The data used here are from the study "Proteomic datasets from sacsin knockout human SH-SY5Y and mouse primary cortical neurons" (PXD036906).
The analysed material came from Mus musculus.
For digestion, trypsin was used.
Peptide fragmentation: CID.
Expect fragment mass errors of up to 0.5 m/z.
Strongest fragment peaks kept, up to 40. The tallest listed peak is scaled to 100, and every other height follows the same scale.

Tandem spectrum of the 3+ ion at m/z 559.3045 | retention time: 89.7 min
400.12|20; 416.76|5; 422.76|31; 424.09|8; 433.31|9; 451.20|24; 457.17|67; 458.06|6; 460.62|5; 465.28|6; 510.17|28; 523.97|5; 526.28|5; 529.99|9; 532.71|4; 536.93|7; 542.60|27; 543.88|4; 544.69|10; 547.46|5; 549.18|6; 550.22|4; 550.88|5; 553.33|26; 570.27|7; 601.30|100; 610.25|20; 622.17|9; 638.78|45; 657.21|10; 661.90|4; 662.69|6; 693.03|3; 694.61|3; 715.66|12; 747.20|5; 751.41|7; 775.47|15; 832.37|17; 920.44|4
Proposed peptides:
1. (tmt)-SNDFIGGVSLGPGAR 90%
Matched intensity: 58% | Backbone bonds with an ion: 7 of 14 | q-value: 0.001 | Order not shown by the fragments: S1-G7, P12-G13
Peak assignments: 400.12 -> y4, 457.17 -> y5, 458.06 -> y5 13C, 460.62 -> b7^2, 510.17 -> b8^2, 544.69 -> b9-18^2, 570.27 -> y6, 601.30 -> b10-18^2, 610.25 -> b10^2, 638.78 -> b11^2, 657.21 -> y7, 715.66 -> b13^2, 751.41 -> b14^2, 920.44 -> b7